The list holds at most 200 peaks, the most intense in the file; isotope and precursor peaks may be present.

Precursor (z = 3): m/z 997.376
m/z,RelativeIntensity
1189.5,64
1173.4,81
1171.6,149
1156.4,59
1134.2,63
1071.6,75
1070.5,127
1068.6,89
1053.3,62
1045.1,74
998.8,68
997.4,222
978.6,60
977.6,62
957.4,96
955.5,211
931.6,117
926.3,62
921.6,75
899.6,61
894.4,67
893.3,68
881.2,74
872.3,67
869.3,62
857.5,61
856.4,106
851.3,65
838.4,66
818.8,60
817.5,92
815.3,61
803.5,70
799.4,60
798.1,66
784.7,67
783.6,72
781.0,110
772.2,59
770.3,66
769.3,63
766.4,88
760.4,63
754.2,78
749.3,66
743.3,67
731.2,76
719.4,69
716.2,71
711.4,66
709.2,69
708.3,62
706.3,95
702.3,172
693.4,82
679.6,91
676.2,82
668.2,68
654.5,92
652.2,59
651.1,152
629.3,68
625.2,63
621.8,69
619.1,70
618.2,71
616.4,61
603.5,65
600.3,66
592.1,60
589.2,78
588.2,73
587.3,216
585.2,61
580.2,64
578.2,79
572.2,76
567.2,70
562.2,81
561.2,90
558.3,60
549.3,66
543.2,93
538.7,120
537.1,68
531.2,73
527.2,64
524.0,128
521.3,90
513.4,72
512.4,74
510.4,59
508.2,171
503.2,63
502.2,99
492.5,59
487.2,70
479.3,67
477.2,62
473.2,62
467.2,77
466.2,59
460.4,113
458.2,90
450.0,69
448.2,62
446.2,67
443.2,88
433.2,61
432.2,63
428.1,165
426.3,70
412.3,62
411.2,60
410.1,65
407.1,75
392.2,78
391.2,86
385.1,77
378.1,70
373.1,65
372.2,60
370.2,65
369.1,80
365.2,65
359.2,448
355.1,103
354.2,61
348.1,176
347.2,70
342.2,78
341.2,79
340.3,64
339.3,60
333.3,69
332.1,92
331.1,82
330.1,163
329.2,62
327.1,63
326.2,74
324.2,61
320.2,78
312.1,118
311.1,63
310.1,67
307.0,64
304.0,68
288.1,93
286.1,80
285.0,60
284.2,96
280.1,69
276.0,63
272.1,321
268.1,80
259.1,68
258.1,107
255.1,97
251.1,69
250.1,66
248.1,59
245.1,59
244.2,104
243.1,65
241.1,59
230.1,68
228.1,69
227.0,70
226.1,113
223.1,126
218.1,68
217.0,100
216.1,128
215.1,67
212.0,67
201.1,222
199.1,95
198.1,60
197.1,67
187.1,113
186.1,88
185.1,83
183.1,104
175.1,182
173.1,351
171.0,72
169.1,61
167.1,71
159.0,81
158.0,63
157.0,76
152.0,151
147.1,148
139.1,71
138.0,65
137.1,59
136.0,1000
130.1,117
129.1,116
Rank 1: unknown
Measured neutral mass: 2989.106 Da

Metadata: In terms of species, the sample is from Mus musculus. Instrument for these spectra: Orbitrap Fusion Lumos. MS2 resolution: low (0.5 m/z tolerance).